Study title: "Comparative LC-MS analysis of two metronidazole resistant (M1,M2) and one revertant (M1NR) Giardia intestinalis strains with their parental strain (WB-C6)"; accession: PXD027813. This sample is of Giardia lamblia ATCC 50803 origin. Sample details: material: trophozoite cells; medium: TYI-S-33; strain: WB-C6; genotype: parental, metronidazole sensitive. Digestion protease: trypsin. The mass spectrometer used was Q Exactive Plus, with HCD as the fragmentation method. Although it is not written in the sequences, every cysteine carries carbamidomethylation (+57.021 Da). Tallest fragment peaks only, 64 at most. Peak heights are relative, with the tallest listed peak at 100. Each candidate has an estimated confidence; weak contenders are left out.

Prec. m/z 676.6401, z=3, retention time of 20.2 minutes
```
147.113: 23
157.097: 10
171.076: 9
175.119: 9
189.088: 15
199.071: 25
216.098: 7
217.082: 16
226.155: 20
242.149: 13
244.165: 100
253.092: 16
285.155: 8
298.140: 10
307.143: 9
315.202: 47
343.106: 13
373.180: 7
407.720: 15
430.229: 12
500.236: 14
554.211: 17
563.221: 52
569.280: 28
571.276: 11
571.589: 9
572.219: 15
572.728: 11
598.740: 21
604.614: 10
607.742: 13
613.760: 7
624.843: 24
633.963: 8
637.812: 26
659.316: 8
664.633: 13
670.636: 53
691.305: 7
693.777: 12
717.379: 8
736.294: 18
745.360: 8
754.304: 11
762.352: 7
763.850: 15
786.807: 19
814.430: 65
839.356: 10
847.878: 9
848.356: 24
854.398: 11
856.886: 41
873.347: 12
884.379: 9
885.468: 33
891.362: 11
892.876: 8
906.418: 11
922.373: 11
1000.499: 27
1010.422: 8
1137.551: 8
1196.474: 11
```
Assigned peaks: 244.165 = y2 | 814.430 = y8 | 670.636 = precursor-H2O+++ | 563.221 = b10-H2O++ | 315.202 = y3 | 856.886 = y16++ | 885.468 = y9 | 569.280 = y11++ | 1000.499 = y10 | 637.812 = y12++ | 199.071 = b2-H2O | 848.356 = b16-H2O++ | 147.113 = y1 | 598.740 = b11-H2O++ | 226.155 = y2-H2O | 736.294 = b7-H2O | 253.092 = internal HD | 217.082 = b2 | 189.088 = a2 | 763.850 = y14++ | 407.720 = y8++ | 500.236 = internal PSTVD | 607.742 = b11++ | 873.347 = b8-H2O | 430.229 = y4 | 1196.474 = b11-H2O | 891.362 = b8 | 754.304 = b7 | 906.418 = y17++ | 298.140 = b3-H2O | 604.614 = y17+++ | 157.097 = internal VG | 847.878 = y16-H2O++ | 571.589 = y16+++ | 892.876 = b17++ | 717.379 = y7 | 1137.551 = y11
Interpretation: ESVGEHDHHDAPSTVDAPK
Est. probability: 99%
Mods: none; Theoretical neutral mass: 2026.8981 Da; Precursor mass error: +0.2 ppm; Explained intensity: 74%; Protein match: Ankyrin repeat protein 1 (GL50803_0095192, A8B3S9); Residues: 778-796; Measured neutral mass: 2026.898 Da